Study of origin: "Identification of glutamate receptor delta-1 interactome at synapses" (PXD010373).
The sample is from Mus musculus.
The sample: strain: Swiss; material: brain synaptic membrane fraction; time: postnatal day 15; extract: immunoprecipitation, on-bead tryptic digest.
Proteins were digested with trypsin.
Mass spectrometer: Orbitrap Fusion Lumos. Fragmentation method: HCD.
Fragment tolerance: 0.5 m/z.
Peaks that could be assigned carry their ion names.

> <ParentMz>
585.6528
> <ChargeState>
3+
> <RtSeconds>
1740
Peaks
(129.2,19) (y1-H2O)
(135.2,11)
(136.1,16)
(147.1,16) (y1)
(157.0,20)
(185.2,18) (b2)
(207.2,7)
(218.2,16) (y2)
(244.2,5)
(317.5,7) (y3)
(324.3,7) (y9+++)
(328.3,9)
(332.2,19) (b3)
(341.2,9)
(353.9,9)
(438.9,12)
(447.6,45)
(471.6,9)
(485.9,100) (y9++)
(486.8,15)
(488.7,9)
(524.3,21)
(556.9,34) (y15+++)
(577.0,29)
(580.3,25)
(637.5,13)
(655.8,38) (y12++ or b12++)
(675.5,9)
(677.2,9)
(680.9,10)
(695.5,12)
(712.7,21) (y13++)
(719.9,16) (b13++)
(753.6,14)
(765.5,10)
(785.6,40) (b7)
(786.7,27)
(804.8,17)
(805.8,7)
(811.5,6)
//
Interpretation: SPFLKPDERAPAEVAK [90%]
PTMs: none
Elemental formula: C79H127N21O24
Theoretical neutral mass: 1753.9363 Da
Share of listed intensity explained: 48%
Bond coverage: 7 of 15
Observed mass: 1753.937 Da
Order taken from the database: L4-D7, E8-E13